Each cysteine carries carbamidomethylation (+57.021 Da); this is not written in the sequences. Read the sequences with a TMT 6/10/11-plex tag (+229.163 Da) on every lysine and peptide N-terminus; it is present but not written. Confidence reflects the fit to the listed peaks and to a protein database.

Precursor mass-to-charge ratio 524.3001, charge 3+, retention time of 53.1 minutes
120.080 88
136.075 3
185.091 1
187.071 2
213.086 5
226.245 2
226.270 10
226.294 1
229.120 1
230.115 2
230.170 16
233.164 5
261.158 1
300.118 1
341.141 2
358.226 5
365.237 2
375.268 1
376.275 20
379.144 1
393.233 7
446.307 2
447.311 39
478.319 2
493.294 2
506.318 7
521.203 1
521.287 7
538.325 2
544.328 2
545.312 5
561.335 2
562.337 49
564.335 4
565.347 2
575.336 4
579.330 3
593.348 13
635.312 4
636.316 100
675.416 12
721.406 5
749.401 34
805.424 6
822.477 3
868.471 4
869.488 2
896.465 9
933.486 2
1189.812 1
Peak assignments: 376.28 is y1, 447.31 is y2, 562.34 is y3, 675.42 is y4, 822.48 is y5, 358.23 is b2, 521.29 is b3, 636.32 is b4, 749.40 is b5, 896.47 is b6, 544.33 is y3-H2O, 545.31 is y3-NH3, 493.29 is a3, 721.41 is a5, 868.47 is a6, 187.07 is int. N(deam)A, 233.16 is int. IF-CO, 261.16 is int. IF, 120.08 is F immonium, 136.08 is Y immonium, 230.17 is intact tag
What it could be: {"GAYDIFLN(deam)AK": "99%"}
Mods: deamidation on N8
Calculated monoisotopic mass: 1569.8808 Da
Error: -1.5 ppm
Bonds covered: 8 of 9
Source protein: Leucine-rich PPR motif-containing protein, mitochondrial (LRPPRC, P42704)
Protein positions: 1050-1059
Taxon: Homo sapiens
Measured neutral mass: 1569.878 Da
Order taken from the database: G1-A2

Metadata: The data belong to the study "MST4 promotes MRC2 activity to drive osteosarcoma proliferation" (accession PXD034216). The sample was prepared from Homo sapiens. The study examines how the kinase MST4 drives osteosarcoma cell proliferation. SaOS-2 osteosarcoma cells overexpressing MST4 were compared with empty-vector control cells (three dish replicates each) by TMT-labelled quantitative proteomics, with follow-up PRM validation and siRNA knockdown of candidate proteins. The sample: strain: SaOS-2; material: osteosarcoma cells; tmt mix: MST4 overexpression and empty vector control, three replicates each. The peptides result from digestion with trypsin. Precursors were fragmented using HCD; instrument: Orbitrap Fusion.